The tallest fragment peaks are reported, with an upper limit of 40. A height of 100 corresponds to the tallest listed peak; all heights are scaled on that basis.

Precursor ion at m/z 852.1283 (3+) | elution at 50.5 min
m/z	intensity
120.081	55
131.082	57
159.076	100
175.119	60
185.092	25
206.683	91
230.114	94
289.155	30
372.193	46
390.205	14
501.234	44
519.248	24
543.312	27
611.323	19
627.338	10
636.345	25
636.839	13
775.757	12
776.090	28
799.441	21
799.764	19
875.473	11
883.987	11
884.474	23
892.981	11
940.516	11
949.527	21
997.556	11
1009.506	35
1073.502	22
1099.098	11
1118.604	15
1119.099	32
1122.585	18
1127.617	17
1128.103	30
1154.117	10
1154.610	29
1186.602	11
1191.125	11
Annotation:
a2	131.082
b2	159.076
y1	175.119
b3	230.114
y9(2+)	543.312
y11-H2O(2+)	627.338
y11(2+)	636.345
y22(3+)	775.757
y22(3+) M+1	776.090
y23(3+)	799.441
y16-H2O(2+)	883.987
y16-NH3(2+)	884.474
y16(2+)	892.981
y17-H2O(2+)	940.516
y17(2+)	949.527
y18-NH3(2+)	997.556
y20(2+)	1099.098
y21-H2O(2+)	1118.604
y21-NH3(2+)	1119.099
y21(2+)	1127.617
y22-H2O(2+)	1154.117
y22-NH3(2+)	1154.610
Assignment: SAAAGADLLIIATDADRVGRELAER
Probability correct: 0.90
Chemical formula: C107H184N34O38; Monoisotopic mass: 2553.3511 Da; Precursor error: +4.7 ppm; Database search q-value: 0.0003; Protein match: Toprim domain-containing protein (PF1867, Q8TZW0); Precursor neutral mass: 2553.363 Da; Residues the ladder does not order: S1-A2, A6-L8, I10-D14, A15-D16, R17-E24

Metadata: Source species: Pyrococcus furiosus. Sample details: strain: HisOnly; material: His-tag affinity eluate from cell lysate; genotype: plasmid expressing 6xHis-tag only; treatment: pulldown bait: His-tag only (control); time: 12 hours growth; medium: half-strength SME with yeast extract, peptone, pyruvate; setting: 95 °C, anaerobic. Digestion protease: trypsin. Instrument = Q Exactive HF.